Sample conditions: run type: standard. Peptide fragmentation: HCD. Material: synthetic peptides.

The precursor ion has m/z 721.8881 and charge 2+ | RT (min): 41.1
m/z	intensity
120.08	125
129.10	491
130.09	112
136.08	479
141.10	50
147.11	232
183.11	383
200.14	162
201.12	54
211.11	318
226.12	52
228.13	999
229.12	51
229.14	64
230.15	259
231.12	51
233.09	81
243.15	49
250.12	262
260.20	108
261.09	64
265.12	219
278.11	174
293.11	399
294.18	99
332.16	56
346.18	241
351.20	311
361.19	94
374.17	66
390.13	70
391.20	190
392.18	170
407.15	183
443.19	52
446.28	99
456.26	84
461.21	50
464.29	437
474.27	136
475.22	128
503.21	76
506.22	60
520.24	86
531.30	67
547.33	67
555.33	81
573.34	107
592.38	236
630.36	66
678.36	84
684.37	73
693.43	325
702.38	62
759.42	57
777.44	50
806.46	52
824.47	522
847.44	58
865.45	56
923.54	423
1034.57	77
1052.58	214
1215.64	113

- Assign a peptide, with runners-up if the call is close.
  1. LNYEVMTKLGFK, probability 99%

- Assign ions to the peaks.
  120.08 → immonium F
129.10 → y1-H2O
130.09 → y1-NH3
136.08 → immonium Y
147.11 → y1
200.14 → a2
201.12 → EV-CO internal
211.11 → b2-NH3
228.13 → b2
229.12 → EV internal
230.15 → TK internal
231.12 → VM internal
250.12 → NY-CO internal
265.12 → YE-CO internal
278.11 → NY internal
293.11 → YE internal
294.18 → y2
332.16 → VMT internal
351.20 → y3
361.19 → MTK internal
374.17 → b3-NH3
391.20 → b3
392.18 → YEV internal
407.15 → NYE internal
446.28 → y4-H2O
461.21 → EVMT internal
464.29 → y4
474.27 → MTKL internal
503.21 → b4-NH3
506.22 → NYEV internal
520.24 → b4
592.38 → y5
693.43 → y6
806.46 → y7-H2O
824.47 → y7
923.54 → y8
1034.57 → y9-H2O
1052.58 → y9
1215.64 → y10

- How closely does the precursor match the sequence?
  Calc. m/z 721.8892, error -1.6 ppm.

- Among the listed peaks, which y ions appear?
  y1, y2, y3, y4, y5, y6, y7, y8, y9 and y10.

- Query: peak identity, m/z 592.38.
  The ion y5 gives the peak at m/z 592.38; it corresponds to the last 5 residues (KLGFK), charge 1+.